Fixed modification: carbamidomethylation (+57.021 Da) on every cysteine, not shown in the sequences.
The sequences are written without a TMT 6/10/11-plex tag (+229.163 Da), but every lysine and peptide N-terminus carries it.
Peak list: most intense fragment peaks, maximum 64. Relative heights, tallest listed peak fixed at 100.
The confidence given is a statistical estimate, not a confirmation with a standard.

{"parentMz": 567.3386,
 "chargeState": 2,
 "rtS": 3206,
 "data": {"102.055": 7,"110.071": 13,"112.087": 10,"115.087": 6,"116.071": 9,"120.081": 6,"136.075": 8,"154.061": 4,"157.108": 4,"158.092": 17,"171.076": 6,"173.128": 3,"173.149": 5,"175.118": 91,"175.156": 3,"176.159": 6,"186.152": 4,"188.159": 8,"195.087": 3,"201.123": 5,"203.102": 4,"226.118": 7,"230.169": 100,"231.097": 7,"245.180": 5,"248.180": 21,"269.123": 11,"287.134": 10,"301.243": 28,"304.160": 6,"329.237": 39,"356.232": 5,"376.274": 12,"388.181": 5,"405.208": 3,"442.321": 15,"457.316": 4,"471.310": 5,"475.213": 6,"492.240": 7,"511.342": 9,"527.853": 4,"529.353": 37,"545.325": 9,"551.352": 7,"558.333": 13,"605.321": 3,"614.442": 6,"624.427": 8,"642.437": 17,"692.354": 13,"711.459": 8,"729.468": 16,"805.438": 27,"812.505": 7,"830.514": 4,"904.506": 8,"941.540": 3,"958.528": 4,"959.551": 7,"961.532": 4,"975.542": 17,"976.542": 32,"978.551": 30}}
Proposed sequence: VLSISTER
Est. probability: 0.99
Intensity explained: 67%; Bonds covered: 7 of 7; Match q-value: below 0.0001; Source protein: BRCA2-interacting transcriptional repressor EMSY (Emsy, Q8BMB0); Location: 55-62; Protein's organism: Mus musculus; Order not shown by the fragments: none
Peak annotations: 175.118 y1+, 304.160 y2+, 405.208 y3+, 492.240 y4+, 605.321 y5+, 692.354 y6+, 805.438 y7+, 329.237 b1+, 442.321 b2+, 529.353 b3+, 642.437 b4+, 729.468 b5+, 830.514 b6+, 959.551 b7+, 157.108 y1-H2O+, 158.092 y1-NH3+, 287.134 y2-NH3+, 388.181 y3-NH3+, 475.213 y4-NH3+, 511.342 b3-H2O+, 624.427 b4-H2O+, 711.459 b5-H2O+, 812.505 b6-H2O+, 941.540 b7-H2O+, 301.243 a1+, 614.442 a4+, 558.333 p-H2O++, 173.128 LS-CO internal, 201.123 LS internal, 203.102 TE-CO internal, 231.097 TE internal, 102.055 E immonium, 112.087 R-NH3 immonium, 230.169 tag ion

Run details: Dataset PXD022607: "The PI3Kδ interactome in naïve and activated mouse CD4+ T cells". Organism(s): Mus musculus. Experimental condition: material: CD4+ T cell blasts; extract: streptavidin affinity purification; mixed: p110δ-AviTag vs control pull-down, unstimulated vs TCR-stimulated. Protease for the digest: trypsin. Acquired on Q Exactive Plus with HCD.